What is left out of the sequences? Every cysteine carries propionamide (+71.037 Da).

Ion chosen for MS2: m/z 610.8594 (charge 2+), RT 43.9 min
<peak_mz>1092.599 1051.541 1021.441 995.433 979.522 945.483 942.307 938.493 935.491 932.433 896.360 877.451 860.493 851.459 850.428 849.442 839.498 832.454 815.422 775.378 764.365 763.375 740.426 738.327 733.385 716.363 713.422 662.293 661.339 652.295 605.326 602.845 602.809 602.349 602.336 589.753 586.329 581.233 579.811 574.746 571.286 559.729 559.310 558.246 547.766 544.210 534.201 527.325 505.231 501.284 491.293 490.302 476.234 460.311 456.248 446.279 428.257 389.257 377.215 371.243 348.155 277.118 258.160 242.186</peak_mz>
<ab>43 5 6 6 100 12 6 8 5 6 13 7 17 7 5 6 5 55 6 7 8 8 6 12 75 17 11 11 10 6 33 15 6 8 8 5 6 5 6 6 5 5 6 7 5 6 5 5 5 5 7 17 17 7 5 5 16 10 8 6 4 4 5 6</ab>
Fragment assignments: y3 (377.215), y4 (490.302), y5 (605.326), y6 (733.385), y7 (832.454), y8 (979.522), y9 (1092.599), b2 (242.186), b3 (389.257), y2-H2O (258.160), y6-NH3 (716.363), y7-NH3 (815.422), b3-H2O (371.243), parent-NH3++ (602.336), VQDL internal (456.248)
Likeliest peptide: KLFVQDLTTR (99%)
PTMs: none | Elemental formula: C55H93N15O16 | Calculated mass: 1219.6925 Da | Precursor neutral mass: 1219.704 Da

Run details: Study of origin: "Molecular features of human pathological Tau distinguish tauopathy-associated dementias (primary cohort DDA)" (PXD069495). Biological source: Homo sapiens. Experimental condition: material: cerebral cortex; clinical group: chronic traumatic encephalopathy; extract: sarkosyl-insoluble fraction. Protease: trypsin. Instrument | timsTOF Pro.